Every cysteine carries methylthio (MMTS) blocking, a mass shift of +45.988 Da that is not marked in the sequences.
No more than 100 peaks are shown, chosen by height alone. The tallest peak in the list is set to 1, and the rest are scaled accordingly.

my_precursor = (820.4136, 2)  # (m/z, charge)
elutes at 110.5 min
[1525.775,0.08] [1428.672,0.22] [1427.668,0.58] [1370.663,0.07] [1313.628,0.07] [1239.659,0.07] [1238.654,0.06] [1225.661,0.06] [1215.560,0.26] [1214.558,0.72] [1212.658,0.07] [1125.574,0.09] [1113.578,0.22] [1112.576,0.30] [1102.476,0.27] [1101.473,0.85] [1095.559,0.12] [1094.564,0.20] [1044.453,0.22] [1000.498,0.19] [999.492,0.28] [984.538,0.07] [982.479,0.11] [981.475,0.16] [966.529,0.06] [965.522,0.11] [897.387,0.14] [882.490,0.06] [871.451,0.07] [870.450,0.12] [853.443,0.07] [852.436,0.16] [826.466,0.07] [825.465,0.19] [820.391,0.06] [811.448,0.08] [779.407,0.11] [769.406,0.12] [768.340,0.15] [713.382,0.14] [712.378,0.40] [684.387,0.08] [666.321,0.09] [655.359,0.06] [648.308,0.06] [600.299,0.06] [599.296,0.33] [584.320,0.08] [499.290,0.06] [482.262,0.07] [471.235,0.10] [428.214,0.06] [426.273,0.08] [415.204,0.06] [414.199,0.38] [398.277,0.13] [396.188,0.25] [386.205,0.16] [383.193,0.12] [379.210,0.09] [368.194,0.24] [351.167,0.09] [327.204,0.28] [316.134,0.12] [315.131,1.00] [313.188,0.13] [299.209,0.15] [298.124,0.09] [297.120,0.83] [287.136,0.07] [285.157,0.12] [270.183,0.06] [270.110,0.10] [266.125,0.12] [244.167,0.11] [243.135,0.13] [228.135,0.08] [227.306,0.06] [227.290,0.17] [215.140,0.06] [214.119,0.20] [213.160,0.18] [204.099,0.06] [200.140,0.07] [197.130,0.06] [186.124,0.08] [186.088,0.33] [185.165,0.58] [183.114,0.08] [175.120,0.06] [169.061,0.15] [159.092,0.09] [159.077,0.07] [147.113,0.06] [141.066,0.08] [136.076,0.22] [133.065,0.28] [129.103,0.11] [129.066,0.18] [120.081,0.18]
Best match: VIGGVLGFECTELTR
Assignment confidence: 0.99
Calculated monoisotopic mass: 1638.8109 Da
Matched intensity: 33%
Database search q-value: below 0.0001
Protein: Glycerol-3-phosphate 2-O-acyltransferase 4 (GPAT4, Q9LMM0)
Organism: Arabidopsis thaliana
Residues the ladder does not order: V1-I2, C10-T14
Fragment assignments: 1101.473 is y9, 1214.558 is y10, 185.165 is a2, 1427.668 is y13, 327.204 is b4, 1102.476 is y9 isotope, 1215.560 is y10 isotope, 1044.453 is y8, 1428.672 is y13 isotope, 214.119 is internal GGV, 213.160 is b2, 120.081 is immonium F, 299.209 is a4, 768.340 is y6, 897.387 is y7, 398.277 is a5, 228.135 is internal IGG, 426.273 is b5, 1313.628 is y11, 175.120 is y1, 270.183 is b3, 648.308 is y11-H2O++

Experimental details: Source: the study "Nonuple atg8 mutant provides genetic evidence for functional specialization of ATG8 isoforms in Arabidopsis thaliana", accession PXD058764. Species sampled: Arabidopsis thaliana. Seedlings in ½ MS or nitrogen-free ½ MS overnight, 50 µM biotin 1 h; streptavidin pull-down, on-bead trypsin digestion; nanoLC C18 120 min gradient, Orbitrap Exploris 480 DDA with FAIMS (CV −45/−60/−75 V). Experimental condition: strain: Col-0; material: seedlings, 7-day-old; extract: streptavidin pull-down of biotinylated proteins, on-bead trypsin digest. Proteolytic enzyme: trypsin. Run on Orbitrap Exploris 480, fragmented with HCD.